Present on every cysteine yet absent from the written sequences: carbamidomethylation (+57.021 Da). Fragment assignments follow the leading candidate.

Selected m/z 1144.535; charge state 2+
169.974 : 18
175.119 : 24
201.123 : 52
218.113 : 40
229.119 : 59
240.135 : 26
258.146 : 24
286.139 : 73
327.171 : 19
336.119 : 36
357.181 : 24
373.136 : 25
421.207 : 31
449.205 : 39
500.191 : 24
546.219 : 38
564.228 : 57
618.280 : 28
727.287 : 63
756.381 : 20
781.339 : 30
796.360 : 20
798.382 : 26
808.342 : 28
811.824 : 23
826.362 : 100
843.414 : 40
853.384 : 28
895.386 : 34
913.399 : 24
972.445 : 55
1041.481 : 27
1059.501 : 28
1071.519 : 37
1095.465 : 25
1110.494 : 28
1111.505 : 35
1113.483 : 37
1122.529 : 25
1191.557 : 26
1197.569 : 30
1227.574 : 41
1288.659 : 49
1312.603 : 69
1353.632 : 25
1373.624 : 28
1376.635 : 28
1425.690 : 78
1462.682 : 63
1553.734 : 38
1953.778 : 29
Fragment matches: y3 at 218.113 | y15 at 1462.682 | b2 at 229.119 | b3 at 286.139 | b4 at 449.205 | b5 at 564.228 | b6 at 727.287 | b7 at 826.362 | b8 at 913.399 | b10 at 1113.483 | b12 at 1312.603 | b13 at 1425.690 | b14 at 1553.734 | b5-H2O at 546.219 | b7-H2O at 808.342 | b8-H2O at 895.386 | b10-H2O at 1095.465 | a2 at 201.123 | a3 at 258.146 | a4 at 421.207 | internal GYD at 336.119 | internal QDE at 373.136
Possible identities:
* DLGYDYVSAEKALQDESSVAGA, confident, 99%
Theoretical neutral mass: 2287.0492 Da | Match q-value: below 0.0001 | Protein match: Alanine dehydrogenase (BATR1942_13785, A0ABM5M0W5) | Protein positions: 357-378 | Neutral mass: 2287.055 Da

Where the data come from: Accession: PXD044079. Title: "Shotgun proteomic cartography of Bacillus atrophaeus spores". The sample analysed here came from Bacillus atrophaeus ATCC 9372. The digest was prepared with trypsin. The measurements were made on Q Exactive HF.